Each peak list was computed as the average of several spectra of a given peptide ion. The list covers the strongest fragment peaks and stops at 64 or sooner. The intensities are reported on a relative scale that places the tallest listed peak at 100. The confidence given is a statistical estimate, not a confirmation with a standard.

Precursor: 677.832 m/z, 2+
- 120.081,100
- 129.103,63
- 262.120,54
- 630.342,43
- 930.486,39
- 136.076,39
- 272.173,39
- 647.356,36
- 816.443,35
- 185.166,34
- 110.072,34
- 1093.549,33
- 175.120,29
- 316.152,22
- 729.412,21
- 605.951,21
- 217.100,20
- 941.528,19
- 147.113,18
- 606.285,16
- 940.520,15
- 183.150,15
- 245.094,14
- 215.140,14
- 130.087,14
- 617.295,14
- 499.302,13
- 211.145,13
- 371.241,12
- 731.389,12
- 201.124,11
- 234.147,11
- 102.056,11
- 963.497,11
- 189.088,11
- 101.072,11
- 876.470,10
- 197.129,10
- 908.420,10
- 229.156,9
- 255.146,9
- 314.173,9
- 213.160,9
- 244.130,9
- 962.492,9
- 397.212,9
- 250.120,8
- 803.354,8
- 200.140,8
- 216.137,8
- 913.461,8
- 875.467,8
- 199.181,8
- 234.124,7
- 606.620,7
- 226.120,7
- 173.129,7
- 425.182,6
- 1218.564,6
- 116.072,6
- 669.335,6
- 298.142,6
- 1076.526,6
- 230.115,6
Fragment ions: immonium Q = 101.072, immonium F = 120.081, immonium Y = 136.076, y1+ = 175.120, VP internal = 197.129, a2+ = 234.124, b2-NH3+ = 245.094, y2-NH3+ = 255.146, b2+ = 262.120, y2+ = 272.173, y3+ = 371.241, b3+ = 425.182, y4+ = 499.302, y5+ = 630.342, y6+ = 729.412, y7+ = 816.443, y8-NH3+ = 913.461, y8+ = 930.486, y9-NH3+ = 1076.526, y9+ = 1093.549
Leading candidate: FNYNSVMQVPR (0.99)
Molecular formula: C60H91N17O17S
Monoisotopic mass: 1353.6500 Da
Explained intensity: 46%
Bond coverage: 9 of 10
Source protein: Large ribosomal subunit protein uL5 (rplE, P62399)
Species: Escherichia coli

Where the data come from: Organism(s): Escherichia coli. The data were collected using HCD fragmentation.